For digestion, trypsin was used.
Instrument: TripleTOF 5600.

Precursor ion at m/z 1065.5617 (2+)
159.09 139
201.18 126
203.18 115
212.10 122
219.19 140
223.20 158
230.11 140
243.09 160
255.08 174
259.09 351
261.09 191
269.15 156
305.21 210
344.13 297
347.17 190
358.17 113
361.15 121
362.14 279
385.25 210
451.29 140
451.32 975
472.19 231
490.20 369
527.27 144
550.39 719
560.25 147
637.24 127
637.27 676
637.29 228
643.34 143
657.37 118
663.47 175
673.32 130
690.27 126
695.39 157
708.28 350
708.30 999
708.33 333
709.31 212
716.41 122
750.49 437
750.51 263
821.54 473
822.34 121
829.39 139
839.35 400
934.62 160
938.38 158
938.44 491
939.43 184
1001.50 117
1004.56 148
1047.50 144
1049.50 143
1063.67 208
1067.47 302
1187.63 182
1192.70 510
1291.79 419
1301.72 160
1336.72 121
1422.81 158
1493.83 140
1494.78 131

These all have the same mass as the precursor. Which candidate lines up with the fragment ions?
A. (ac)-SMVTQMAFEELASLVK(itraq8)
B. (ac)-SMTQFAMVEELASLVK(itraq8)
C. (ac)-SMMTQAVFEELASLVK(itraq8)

B, sequence (ac)-SMTQFAMVEELASLVK(itraq8).

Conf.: 0.99
Fragment assignments: int. EE at 259.09, b2 at 261.09, cleaved tag at 305.21, b3-H2O at 344.13, int. QFA at 347.17, b3 at 362.14, y1 at 451.32, b4-H2O at 472.19, b4 at 490.20, y2 at 550.39, b5 at 637.27, y3 at 663.47, b6 at 708.30, y4 at 750.51, y5 at 821.54, b7 at 839.35, y6 at 934.62, y7 at 1063.67, b9 at 1067.47, y8 at 1192.70, y9 at 1291.79, y10 at 1422.81, y11 at 1493.83